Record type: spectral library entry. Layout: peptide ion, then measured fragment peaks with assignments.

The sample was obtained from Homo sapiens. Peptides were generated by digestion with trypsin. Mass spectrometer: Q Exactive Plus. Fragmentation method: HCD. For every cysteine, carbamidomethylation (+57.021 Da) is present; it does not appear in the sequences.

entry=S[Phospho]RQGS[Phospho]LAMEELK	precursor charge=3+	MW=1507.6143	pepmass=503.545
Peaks
(127.086 67) (129.102 119)(y(1)-H2O) (130.086 78)(y(1)-NH3) (133.043 55) (136.061 40) (147.113 121)(y(1)) (167.055 46) (175.090 48)
(176.048 39) (203.084 37) (233.094 40) (240.619 102) (259.091 61) (260.196 209)(y(2)) (261.090 102) (269.166 74)
(274.650 110) (283.163 999) (297.160 58) (299.061 100) (325.164 39)(y(5)^2) (332.153 208) (371.228 100)(y(3)-H2O) (389.238 57)(y(3))
(390.132 156)(internal-MEE) (411.208 50)(b(4)-H3PO4) (461.168 39)(internal-AMEE) (480.231 153) (500.272 106)(y(4)-H2O) (518.281 227)(y(4)) (565.317 109) (578.205 97)(b(5)-H3PO4)
(593.314 298) (636.358 91) (649.321 386)(y(5)) (664.351 216) (691.288 113)(b(6)-H3PO4) (720.358 286)(y(6)) (762.326 105)(b(7)-H3PO4) (801.442 42)
Confidence in the match: secure

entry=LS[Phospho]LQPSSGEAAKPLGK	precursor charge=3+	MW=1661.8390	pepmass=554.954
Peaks
(129.102 166)(y(1)-H2O) (136.061 269) (147.112 101)(y(1)) (152.056 999) (153.040 90) (175.118 85) (183.112 216)(b(2)-H3PO4) (183.148 168)
(185.091 69) (196.108 85) (204.134 90)(y(2)) (211.107 158) (211.144 93) (228.133 89) (268.201 93) (272.170 167)
(296.195 86)(b(3)-H3PO4) (339.164 83) (414.271 251)(y(4)) (424.253 72)(b(4)-H3PO4) (456.282 131) (470.264 80)(y(10)-H2O^2) (479.271 76)(y(10)^2) (496.782 154)
(505.784 279) (527.247 69) (571.313 550)(y(12)^2) (613.402 68)(y(6)) (620.295 105) (626.338 88)(y(13)-H2O^2) (626.834 107)(y(13)-NH3^2) (684.439 124)(y(7))
(686.415 64) (728.354 76) (787.458 114) (870.501 64)(y(9)) (957.535 93)(y(10)) (1044.568 83)(y(11)) (1053.486 68) (1141.618 243)(y(12))
Confidence in the match: secure

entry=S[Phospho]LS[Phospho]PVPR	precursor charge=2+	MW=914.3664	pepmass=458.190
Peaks
(120.081 86) (129.102 58) (130.086 41) (136.062 67) (136.074 40) (143.118 86) (147.112 45) (155.117 483)
(175.118 175)(y(1)) (183.112 142)(b(2)-H3PO4) (217.082 50) (223.107 158) (224.138 56) (234.650 167)(y(4)^2) (252.134 439) (253.094 75)(a(2))
(255.144 73)(y(2)-NH3) (269.160 250)(y(5)-H3PO4^2) (272.171 319)(y(2)) (276.166 41) (283.103 61) (294.362 43) (322.115 51) (345.699 182)
(351.701 53) (360.212 604) (361.189 45) (371.242 47)(y(3)) (449.238 39) (460.250 160) (468.292 999)(y(4)) (472.283 48)
(537.313 472)(y(5)-H3PO4) (569.905 43) (573.333 42) (600.288 45) (617.280 40)(y(5)-H2O) (635.292 46)(y(5)) (686.424 42) (698.448 58)
Confidence in the match: secure